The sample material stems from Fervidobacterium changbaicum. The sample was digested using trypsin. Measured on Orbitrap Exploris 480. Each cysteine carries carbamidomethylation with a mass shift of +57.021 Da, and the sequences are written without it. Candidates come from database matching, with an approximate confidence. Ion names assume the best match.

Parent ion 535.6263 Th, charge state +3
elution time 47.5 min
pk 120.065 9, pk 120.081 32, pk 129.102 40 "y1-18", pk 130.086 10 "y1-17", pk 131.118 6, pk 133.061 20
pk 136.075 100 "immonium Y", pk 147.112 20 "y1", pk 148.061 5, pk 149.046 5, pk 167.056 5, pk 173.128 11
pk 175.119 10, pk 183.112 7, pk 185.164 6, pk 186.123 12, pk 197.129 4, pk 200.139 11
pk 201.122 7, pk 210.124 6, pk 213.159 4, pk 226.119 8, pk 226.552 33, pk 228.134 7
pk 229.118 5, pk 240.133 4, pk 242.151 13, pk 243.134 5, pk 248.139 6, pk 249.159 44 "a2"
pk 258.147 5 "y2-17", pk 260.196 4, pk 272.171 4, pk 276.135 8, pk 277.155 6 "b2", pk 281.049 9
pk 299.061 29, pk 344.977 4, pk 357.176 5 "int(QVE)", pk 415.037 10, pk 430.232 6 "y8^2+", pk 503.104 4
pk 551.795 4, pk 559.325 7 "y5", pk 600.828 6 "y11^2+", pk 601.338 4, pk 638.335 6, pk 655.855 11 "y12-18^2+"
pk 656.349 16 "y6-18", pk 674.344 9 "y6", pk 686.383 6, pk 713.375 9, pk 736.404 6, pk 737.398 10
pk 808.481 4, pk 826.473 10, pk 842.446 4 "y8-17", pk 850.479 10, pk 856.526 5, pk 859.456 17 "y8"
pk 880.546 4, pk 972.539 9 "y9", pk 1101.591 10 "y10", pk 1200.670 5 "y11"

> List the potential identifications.
YLQVELGKDGNLQK (firm, 99%)

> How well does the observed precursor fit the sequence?
Expected m/z 535.6263; deviation +0.1 ppm.

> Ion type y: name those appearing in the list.
y1, y5, y6, y8, y9, y10 and y11.

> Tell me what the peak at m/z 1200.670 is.
Peak m/z 1200.670 -> y11: the last 11 residues (VELGKDGNLQK), charge 1+.